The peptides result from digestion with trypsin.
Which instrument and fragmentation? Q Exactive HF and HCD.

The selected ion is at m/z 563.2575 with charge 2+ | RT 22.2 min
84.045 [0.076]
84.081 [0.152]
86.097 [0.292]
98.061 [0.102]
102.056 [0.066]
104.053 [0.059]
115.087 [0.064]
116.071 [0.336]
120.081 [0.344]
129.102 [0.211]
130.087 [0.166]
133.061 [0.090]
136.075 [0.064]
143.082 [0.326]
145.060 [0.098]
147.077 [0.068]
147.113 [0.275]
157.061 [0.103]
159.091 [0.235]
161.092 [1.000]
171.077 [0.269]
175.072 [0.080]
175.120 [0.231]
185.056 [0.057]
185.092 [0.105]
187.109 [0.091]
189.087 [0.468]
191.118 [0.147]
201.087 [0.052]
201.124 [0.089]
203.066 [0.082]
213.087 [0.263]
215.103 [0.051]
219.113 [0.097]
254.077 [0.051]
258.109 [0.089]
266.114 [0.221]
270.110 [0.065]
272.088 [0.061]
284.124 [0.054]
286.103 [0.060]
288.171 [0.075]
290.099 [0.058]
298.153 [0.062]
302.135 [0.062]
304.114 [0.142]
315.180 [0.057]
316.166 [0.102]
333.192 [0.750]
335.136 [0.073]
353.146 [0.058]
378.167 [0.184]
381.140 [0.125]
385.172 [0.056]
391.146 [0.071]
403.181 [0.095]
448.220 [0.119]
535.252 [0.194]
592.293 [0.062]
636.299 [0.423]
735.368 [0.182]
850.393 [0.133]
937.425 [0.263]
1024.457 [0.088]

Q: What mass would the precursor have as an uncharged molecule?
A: From (m/z − 1.00728) × 2 we get 1124.500 Da.

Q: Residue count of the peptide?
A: 10 amino acid residues.

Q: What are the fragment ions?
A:
m/z 84.081: K-NH3 immonium
m/z 129.102: y1-H2O
m/z 130.087: y1-NH3
m/z 147.077: SS-CO internal
m/z 147.113: y1
m/z 157.061: SS-H2O internal
m/z 159.091: W immonium
m/z 161.092: a2
m/z 171.077: b2-H2O
m/z 175.072: SS internal
m/z 185.056: SD-H2O internal
m/z 187.109: DV-CO internal
m/z 189.087: b2
m/z 201.124: VT internal
m/z 203.066: SD internal
m/z 215.103: DV internal
m/z 258.109: b3-H2O
m/z 272.088: SSD-H2O internal
m/z 284.124: SDV-H2O internal
m/z 286.103: TSD-H2O internal
m/z 290.099: SSD internal
m/z 302.135: SDV internal
m/z 304.114: TSD internal
m/z 315.180: y2-H2O
m/z 316.166: y2-NH3
m/z 333.192: y2
m/z 391.146: b4
m/z 403.181: SDVT internal
m/z 448.220: y3
m/z 535.252: y4
m/z 636.299: y5
m/z 735.368: y6
m/z 850.393: y7
m/z 937.425: y8
m/z 1024.457: y9

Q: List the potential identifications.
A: TSSDVTSDWK [very high]

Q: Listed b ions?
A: b2 and b4.

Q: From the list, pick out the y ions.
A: y1, y2, y3, y4, y5, y6, y7, y8 and y9.

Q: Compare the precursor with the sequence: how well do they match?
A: A theoretical m/z of 563.2566 puts the error at +1.7 ppm.

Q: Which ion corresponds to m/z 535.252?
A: The ion y4 accounts for m/z 535.252: the last 4 residues (SDWK), charge 1+.